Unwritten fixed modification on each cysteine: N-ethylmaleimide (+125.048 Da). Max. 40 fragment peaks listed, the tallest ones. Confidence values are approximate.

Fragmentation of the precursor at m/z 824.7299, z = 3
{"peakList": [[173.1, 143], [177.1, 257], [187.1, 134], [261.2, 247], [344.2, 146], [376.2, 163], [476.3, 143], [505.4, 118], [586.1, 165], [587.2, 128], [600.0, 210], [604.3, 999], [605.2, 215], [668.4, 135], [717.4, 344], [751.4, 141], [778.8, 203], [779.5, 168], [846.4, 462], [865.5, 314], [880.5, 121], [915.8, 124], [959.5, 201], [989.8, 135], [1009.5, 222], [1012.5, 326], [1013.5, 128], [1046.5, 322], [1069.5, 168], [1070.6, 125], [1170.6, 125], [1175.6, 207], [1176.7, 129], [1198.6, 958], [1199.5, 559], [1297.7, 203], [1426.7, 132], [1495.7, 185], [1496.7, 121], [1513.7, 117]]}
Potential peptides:
  [Acetyl]-IREYFGGFGEVESIELPMDNK [0.50]
Labelled peaks:
- 261.2: y2
- 376.2: y3
- 717.4: y6
- 846.4: y7
- 959.5: y8
- 1046.5: y9
- 1175.6: y10
- 751.4: b5
- 865.5: b7
- 1012.5: b8
- 1069.5: b9
- 1198.6: b10
- 600.0: b10^2
- 1297.7: b11
- 1426.7: b12
- 1513.7: b13
- 1495.7: b13-H2O
- 604.3: y5 or b4
- 1013.5: b8 iso1
- 1070.6: b9 iso1
- 1176.7: y10 iso1
- 1199.5: b10 iso1
- 1496.7: b13-H2O iso1

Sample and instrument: The study covers Homo sapiens and Mus musculus. Recorded for this sample: extract: in-gel tryptic digest. Cleaved with trypsin. Precursors were fragmented using HCD; instrument: Orbitrap Fusion Lumos. Low-resolution MS/MS; allow 0.5 m/z on fragment masses.